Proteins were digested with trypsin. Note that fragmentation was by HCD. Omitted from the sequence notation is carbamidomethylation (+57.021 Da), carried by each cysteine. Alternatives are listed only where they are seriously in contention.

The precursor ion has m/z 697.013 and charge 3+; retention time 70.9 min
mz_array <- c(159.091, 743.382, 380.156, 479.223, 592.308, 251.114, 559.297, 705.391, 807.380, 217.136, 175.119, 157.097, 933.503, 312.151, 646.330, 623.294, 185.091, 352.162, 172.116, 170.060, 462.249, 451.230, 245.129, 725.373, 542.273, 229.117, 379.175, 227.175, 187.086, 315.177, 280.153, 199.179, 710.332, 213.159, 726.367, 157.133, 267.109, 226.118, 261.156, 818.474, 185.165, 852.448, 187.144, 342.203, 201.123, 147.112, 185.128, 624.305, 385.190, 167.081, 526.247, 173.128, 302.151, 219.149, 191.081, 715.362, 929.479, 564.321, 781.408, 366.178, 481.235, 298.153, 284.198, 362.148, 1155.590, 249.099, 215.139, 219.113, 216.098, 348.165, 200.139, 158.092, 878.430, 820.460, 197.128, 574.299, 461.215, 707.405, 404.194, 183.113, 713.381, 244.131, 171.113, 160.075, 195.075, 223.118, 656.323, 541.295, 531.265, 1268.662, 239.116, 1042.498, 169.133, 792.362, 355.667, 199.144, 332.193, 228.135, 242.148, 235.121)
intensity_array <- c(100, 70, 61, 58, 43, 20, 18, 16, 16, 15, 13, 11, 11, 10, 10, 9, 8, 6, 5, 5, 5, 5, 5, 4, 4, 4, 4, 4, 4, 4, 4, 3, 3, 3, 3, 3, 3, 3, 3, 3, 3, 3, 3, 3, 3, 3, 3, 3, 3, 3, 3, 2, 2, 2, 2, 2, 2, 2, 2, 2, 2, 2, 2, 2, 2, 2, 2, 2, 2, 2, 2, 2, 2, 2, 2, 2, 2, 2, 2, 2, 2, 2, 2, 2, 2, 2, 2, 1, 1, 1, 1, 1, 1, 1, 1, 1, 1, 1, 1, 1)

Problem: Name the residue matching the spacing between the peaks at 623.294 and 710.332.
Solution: The interval measures 87.038 and matches serine (S), residue mass 87.032.

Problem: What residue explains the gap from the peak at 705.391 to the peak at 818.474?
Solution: It works out to 113.083, which fits leucine or isoleucine (L/I) (residue mass 113.084).

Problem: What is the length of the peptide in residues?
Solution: Residue count: 17.

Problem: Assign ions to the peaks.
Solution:
mz,ion
175.12,y1 +R
379.18,y3 +GM[Oxidation]
526.25,y4 +F
623.29,y5 +P
312.15,y5++
710.33,y6 +S
355.67,y6++
807.38,y7 +P
404.19,y7++
251.11,b2 +[Acetyl]-AH
380.16,b3 +E
479.22,b4 +V
592.31,b5 +I
705.39,b6 +L
818.47,b7 +L
933.50,b8 +D
158.09,y1-NH3
315.18,y3-CH4SO
559.30,y5-CH4SO
280.15,y5-CH4SO++
646.33,y6-CH4SO
743.38,y7-CH4SO
362.15,b3-H2O
461.22,b4-H2O
574.30,b5-H2O
223.12,a2
352.16,a3
451.23,a4
157.10,int(PS-CO)
167.08,int(PS-H2O)
185.09,int(PS)
185.17,int(VI-CO)
199.18,int(IL-CO)
201.12,int(EV-CO)
213.16,int(VI)
227.18,int(IL)
229.12,int(EV)
245.13,int(PF)
249.10,int(HE-H2O)
267.11,int(HE)
302.15,int(PFG)
342.20,int(EVI)
348.17,int(HEV-H2O)
366.18,int(HEV)
159.09,imm. W

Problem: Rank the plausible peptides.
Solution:
1. [Acetyl]-AHEVILLDYWPSPFGM[Oxidation]R | 99%

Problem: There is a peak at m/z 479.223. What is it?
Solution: The signal at m/z 479.223 is annotated b4: the first 4 residues (AHEV), charge 1+.